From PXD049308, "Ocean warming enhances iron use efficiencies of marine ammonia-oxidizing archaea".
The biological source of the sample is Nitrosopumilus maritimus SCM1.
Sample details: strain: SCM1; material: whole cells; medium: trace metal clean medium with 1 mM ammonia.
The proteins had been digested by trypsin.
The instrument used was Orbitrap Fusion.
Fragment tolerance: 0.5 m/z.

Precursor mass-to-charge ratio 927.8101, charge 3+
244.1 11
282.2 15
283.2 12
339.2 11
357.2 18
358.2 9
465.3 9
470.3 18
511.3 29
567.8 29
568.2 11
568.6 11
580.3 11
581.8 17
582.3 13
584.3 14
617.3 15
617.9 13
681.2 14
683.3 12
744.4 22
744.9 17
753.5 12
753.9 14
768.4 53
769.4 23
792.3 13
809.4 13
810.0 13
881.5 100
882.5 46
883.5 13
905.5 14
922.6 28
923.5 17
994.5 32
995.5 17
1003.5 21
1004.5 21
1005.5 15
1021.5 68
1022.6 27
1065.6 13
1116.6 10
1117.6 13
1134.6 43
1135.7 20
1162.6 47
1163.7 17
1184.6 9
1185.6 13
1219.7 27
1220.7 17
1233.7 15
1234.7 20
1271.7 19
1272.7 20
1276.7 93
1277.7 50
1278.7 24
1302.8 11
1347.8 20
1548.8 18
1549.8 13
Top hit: QPLPSNGDLVIVSNAGGPAIISTDAC[+57.0215]SK [0.99]
PTMs: carbamidomethylation on C26
Calculated mass: 2780.4015 Da
Precursor error: +2.5 ppm
Intensity explained: 66%
Bond coverage: 17 of 27
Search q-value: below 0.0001
Protein match: 4-hydroxybutyrate--CoA ligase [ADP-forming] (Nmar_0206, A9A1Y1)
Precursor neutral mass: 2780.408 Da
Order not shown by the fragments: Q1-L3, P4-D8, S13-N14, A25-K28
Ion assignments:
244.1 11 ?
282.2 15 ?
283.2 12 ?
339.2 11 b3
357.2 18 ?
358.2 9 ?
465.3 9 y4
470.3 18 ?
511.3 29 ?
567.8 29 ?
568.2 11 ?
568.6 11 ?
580.3 11 y5
581.8 17 ?
582.3 13 ?
584.3 14 ?
617.3 15 ?
617.9 13 ?
681.2 14 y6
683.3 12 ?
744.4 22 b15-H2O++
744.9 17 ?
753.5 12 b15++
753.9 14 ?
768.4 53 y7
769.4 23 y7 isotope
792.3 13 ?
809.4 13 b8
810.0 13 ?
881.5 100 y8
882.5 46 y8 isotope
883.5 13 ?
905.5 14 b9-NH3
922.6 28 b9
923.5 17 b9 isotope
994.5 32 y9
995.5 17 y9 isotope
1003.5 21 ?
1004.5 21 ?
1005.5 15 ?
1021.5 68 b10
1022.6 27 b10 isotope
1065.6 13 y10
1116.6 10 b11-H2O
1117.6 13 b11-NH3
1134.6 43 b11
1135.7 20 b11 isotope
1162.6 47 y11
1163.7 17 y11 isotope
1184.6 9 ?
1185.6 13 ?
1219.7 27 y12
1220.7 17 y12 isotope
1233.7 15 b12
1234.7 20 ?
1271.7 19 ?
1272.7 20 ?
1276.7 93 y13
1277.7 50 y13 isotope
1278.7 24 ?
1302.8 11 b13-H2O
1347.8 20 y14
1548.8 18 y16
1549.8 13 y16 isotope